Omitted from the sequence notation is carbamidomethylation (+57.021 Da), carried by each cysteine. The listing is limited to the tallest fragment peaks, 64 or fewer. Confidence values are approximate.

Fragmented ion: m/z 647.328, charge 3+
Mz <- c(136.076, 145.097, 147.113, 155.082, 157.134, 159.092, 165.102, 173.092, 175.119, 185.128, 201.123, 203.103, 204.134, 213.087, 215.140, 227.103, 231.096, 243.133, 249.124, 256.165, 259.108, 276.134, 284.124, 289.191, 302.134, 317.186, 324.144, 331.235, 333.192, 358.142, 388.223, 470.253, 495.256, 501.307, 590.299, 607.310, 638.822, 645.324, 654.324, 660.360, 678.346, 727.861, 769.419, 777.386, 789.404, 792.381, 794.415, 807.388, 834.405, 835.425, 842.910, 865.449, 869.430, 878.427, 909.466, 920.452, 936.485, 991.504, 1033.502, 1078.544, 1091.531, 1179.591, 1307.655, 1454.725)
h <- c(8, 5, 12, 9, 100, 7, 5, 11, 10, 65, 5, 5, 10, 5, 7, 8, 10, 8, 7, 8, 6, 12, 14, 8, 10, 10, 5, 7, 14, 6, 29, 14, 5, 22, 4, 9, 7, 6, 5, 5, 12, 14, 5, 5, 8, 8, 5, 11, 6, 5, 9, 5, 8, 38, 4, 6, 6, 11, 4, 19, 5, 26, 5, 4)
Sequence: ALATEFQTSLAEAHHWK
Estimated confidence: confident, 99%
Intensity explained: 69%
Organism: Myxococcus xanthus
Stretches of unproven order: A1-L2
Annotation:
internal-AT-CO: 145.097
y1: 147.113
internal-AT-H2O: 155.082
a2: 157.134
immonium W: 159.092
internal-AT: 173.092
b2: 185.128
internal-SL: 201.123
internal-TE-CO: 203.103
internal-TE-H2O: 213.087
internal-TE: 231.096
b3: 256.165
internal-FQ: 276.134
internal-ATE-H2O: 284.124
internal-ATE: 302.134
internal-HW: 324.144
y2: 333.192
y3: 470.253
y10++: 590.299
y4: 607.310
y11-H2O++: 645.324
y11++: 654.324
y5: 678.346
y12++: 727.861
y13++: 792.381
y6: 807.388
y14-NH3++: 834.405
y14++: 842.910
y15-H2O++: 869.430
y7: 878.427
y8: 991.504
y9: 1078.544
y10: 1179.591
y11: 1307.655
y12: 1454.725

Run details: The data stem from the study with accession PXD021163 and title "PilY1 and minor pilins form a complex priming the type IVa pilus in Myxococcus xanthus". Source species: Myxococcus xanthus DK 1622. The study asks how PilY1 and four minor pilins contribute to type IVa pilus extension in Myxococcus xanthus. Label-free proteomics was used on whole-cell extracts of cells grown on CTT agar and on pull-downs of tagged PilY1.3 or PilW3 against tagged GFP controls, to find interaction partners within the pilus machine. Conditions of this sample: strain: DK1622 derivative. Enzyme used for proteolysis: trypsin. Instrument for these spectra: Q Exactive.